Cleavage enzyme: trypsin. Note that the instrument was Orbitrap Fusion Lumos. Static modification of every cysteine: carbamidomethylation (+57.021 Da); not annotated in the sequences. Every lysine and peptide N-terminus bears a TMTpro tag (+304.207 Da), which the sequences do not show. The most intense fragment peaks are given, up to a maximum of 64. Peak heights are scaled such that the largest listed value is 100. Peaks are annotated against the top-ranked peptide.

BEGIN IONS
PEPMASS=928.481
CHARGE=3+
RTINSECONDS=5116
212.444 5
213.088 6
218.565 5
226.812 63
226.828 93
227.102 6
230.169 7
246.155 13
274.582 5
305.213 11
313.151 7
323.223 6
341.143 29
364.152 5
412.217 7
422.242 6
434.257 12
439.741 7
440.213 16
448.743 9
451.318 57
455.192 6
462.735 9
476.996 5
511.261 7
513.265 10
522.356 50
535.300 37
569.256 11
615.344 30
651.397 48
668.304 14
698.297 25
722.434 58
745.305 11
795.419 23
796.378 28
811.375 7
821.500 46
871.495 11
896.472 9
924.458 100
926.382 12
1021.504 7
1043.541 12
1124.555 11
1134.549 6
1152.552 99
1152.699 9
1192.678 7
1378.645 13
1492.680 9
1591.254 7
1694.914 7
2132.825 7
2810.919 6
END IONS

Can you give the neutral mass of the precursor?
Taking the proton mass 1.00728 off the m/z and then multiplying by 3 gives 2782.421 Da.

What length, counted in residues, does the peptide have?
Residues: 19.

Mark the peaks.
451.318	y1
522.356	y2
651.397	y3
722.434	y4
821.500	y5
1192.678	y8
434.257	b1
535.300	b2
795.419	b4
924.458	b5
1021.504	b6
1152.552	b7
1378.645	b9
1492.680	b10
1134.549	b7-H2O
1124.555	a7
227.102	internal EP
341.143	internal PEN
440.213	internal PENV
455.192	internal EPMP
569.256	internal PENVE
668.304	internal PMPENV
698.297	internal PENVEE
305.213	whole tag

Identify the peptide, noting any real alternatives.
ETPYEPMPENVEEIVAQ[+0.9840]AK, probability 99%

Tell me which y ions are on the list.
y1, y2, y3, y4, y5 and y8.

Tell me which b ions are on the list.
b1, b2, b4, b5, b6, b7, b9 and b10.

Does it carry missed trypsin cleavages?
No site was missed.

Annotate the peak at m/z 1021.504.
Peak at m/z 1021.504, assigned b6: the first 6 residues (ETPYEP), charge 1+.